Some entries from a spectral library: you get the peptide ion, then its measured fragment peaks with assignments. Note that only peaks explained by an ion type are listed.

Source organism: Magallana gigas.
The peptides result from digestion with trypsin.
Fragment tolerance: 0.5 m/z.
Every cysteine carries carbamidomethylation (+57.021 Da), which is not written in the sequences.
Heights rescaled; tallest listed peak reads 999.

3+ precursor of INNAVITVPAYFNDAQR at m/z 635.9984
404.4 109 b8-H2O++
489.3 44 y4
512.3 73 b5
541.4 999 y9++
591.0 139 y10++
603.4 91 y5
697.7 88 y12++
726.5 52 b7
750.4 111 y6
751.5 35 y6 isotope
807.5 123 b8-H2O
825.5 197 b8
826.5 57 b8 isotope
913.4 51 y7
1081.5 139 y9
1082.5 62 y9 isotope
ID confidence: 99%

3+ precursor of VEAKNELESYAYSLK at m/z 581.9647
201.2 65 a2
229.2 120 b2
347.4 97 y3
393.0 132 b7++
416.4 73 y7++
457.4 302 b8++
491.9 70 b9-H2O++
510.3 171 y4
537.2 237 y9++
617.9 66 b11++
723.0 72 y12++
744.4 165 y6
745.5 71 y6 isotope
749.5 388 y13-H2O++
758.6 999 y13++
784.5 84 b7
823.1 185 y14++
831.5 307 y7
832.4 128 y7 isotope
913.4 74 b8
960.5 94 y8
ID confidence: 99%

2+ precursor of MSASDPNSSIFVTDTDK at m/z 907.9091
492.2 243 b5
579.3 382 y5
662.5 176 y12++
678.4 269 y6
679.5 99 y6 isotope
790.2 152 b8
799.0 239 y15++
825.5 434 y7
826.5 153 y7 isotope
842.6 100 y16++
877.3 94 b9
938.6 132 y8
939.6 93 y8 isotope
990.4 92 b10
1025.5 119 y9
1112.6 152 y10
1113.6 88 y10 isotope
1236.6 147 b12
1237.6 110 b12 isotope
1323.7 999 y12
1324.7 535 y12 isotope
1438.7 129 y13
1525.7 89 y14
ID confidence: 99%

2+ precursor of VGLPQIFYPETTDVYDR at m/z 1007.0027
339.3 33 a4
495.3 20 b5
552.3 41 y4
580.4 55 a6
591.3 22 b6-NH3
608.4 84 b6
609.4 21 b6 isotope
727.5 34 a7
738.4 26 b7-NH3
755.5 117 b7
756.6 56 b7 isotope
768.4 19 y6
869.5 72 y7
872.6 999 y14++
890.5 67 a8
900.5 29 b8-H2O
918.5 236 b8
919.5 126 b8 isotope
929.1 108 y15++
1095.5 668 y9
1096.5 421 y9 isotope
1258.5 402 y10
1259.5 220 y10 isotope
1405.6 305 y11
1406.6 239 y11 isotope
1518.7 58 y12
1519.7 51 y12 isotope
1560.8 30 b14
ID confidence: 99%